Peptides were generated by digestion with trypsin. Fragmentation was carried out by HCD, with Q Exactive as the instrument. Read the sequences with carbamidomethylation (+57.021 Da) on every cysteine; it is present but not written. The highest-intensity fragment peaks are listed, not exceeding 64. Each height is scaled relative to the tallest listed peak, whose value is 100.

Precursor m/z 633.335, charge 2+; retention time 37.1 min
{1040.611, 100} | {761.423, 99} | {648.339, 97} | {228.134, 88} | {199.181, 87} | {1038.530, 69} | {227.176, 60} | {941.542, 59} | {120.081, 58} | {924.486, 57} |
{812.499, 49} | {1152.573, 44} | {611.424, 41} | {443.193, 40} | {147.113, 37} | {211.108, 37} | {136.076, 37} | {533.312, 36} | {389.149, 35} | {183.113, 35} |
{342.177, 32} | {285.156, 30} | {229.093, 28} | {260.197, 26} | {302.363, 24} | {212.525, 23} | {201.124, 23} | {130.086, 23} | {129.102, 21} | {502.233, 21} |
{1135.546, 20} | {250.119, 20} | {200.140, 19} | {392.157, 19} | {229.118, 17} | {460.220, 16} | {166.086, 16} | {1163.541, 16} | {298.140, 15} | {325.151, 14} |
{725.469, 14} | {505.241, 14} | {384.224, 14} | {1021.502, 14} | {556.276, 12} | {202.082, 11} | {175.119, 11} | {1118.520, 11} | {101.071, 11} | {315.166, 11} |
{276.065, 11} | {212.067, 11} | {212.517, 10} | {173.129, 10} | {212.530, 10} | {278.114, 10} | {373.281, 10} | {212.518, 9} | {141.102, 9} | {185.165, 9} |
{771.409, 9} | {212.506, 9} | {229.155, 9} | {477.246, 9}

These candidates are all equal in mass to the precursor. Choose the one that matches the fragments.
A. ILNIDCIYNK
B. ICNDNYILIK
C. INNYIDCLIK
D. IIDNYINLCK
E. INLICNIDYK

C fits best. Matched b and y ions: 3 for A, 4 for B, 12 for C, 3 for D and 4 for E.

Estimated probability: 99%
Labelled peaks: 129.102 is y1-H2O+, 130.086 is y1-NH3+, 136.076 is Y immonium, 147.113 is y1+, 199.181 is int(LI-CO), 200.140 is a2+, 201.124 is int(ID-CO), 211.108 is b2-NH3+, 227.176 is int(LI), 228.134 is b2+, 229.093 is int(NN), 229.118 is int(ID), 250.119 is int(NY-CO), 260.197 is y2+, 276.065 is int(DC), 278.114 is int(NY), 325.151 is b3-NH3+, 342.177 is b3+, 373.281 is y3+, 389.149 is int(IDC), 392.157 is int(NNY), 477.246 is a4+, 502.233 is int(IDCL), 505.241 is b4+, 533.312 is y4+, 648.339 is y5+, 761.423 is y6+, 924.486 is y7+, 1021.502 is y8-NH3+, 1038.530 is y8+, 1135.546 is y9-NH3+, 1152.573 is y9+